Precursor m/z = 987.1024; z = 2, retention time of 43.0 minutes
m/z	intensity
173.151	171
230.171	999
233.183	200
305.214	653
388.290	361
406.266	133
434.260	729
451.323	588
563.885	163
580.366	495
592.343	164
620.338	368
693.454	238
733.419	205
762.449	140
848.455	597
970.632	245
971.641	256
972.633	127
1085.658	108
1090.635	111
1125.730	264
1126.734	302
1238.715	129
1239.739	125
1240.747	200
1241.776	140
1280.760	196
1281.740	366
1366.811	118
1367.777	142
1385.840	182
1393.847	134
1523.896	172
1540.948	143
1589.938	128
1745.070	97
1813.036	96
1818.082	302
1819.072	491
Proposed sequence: [+304.2071]-EWLDK[+304.2071]IEK[+304.2071], confident
Molecular formula: C73[13C]21H152N14[15N]6O24; Error: +4.4 ppm; Explained intensity: 42%; Bonds covered: 7 of 7; Source protein: Spectrin beta chain, non-erythrocytic 1 (Sptbn1, Q62261); Protein positions: 1328-1335; Taxon: Mus musculus; Observed mass: 1972.190 Da
Peak annotations: 451.323: y1 +K[+304.2071] | 580.366: y2 +E | 693.454: y3 +I | 434.260: b1 +[+304.2071]-E | 620.338: b2 +W | 733.419: b3 +L | 848.455: b4 +D | 1280.760: b5 +K[+304.2071] | 1393.847: b6 +I | 406.266: a1 | 592.343: a2 | 305.214: intact tag

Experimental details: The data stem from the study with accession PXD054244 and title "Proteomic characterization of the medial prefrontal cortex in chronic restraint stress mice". Organism of origin: Mus musculus. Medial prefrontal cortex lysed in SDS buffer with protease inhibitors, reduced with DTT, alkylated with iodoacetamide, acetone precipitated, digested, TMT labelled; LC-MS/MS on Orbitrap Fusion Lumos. Digest: trypsin. The instrument used was Orbitrap Fusion Lumos.